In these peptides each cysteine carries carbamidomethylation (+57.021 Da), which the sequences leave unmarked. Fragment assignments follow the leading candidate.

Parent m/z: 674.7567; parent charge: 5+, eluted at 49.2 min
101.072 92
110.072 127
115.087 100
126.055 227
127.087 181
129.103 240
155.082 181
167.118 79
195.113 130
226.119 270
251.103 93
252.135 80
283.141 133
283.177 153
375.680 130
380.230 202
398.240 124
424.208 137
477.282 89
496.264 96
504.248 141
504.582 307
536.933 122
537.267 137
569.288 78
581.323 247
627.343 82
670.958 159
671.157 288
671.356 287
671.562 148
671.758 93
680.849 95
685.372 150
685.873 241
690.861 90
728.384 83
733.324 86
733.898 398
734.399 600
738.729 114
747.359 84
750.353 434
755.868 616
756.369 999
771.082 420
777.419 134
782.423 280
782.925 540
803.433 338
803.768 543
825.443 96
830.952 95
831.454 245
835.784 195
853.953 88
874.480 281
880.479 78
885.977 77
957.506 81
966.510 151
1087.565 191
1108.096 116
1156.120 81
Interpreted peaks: a1 101.07, y1-H2O 129.10, int GPP 252.14, b6-H2O^2+ 283.14, y3-H2O 283.18, b8-H2O^2+ 375.68, y4-H2O 380.23, y4 398.24, b9-H2O^2+ 424.21, int PPPGK 477.28, parent-H2O^5+ 671.16, b21^3+ 671.36, y15^2+ 728.38, y23^3+ 738.73, b8-H2O 750.35, y24^3+ 771.08, y8 777.42, y25^3+ 803.43, y25^3+ 13C 803.77, y17^2+ 825.44, y26^3+ 835.78, y18^2+ 853.95, y9 874.48, y20^2+ 966.51, y24^2+ 1156.12
Ranking:
1) QGGN(+0.98)KPQGPPPPPGKPQGPPPQGGNKPQGPPPPGK, 30%
2) QGGNKPQ(+0.98)GPPPPPGKPQGPPPQGGNKPQGPPPPGK, 20%
3) QGGNKPQGPPPPPGKPQGPPPQGGNKPQGPPPPGK with an M+1 precursor, 20%
4) Q(+0.98)GGNKPQGPPPPPGKPQGPPPQGGNKPQGPPPPGK, 20%
Source protein: Basic salivary proline-rich protein 1 (PRB1, P04280)

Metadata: The sample comes from Homo sapiens. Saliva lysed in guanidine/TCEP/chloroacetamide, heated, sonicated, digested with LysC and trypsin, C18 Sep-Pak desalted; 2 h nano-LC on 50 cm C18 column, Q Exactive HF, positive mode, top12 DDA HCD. These are HCD spectra.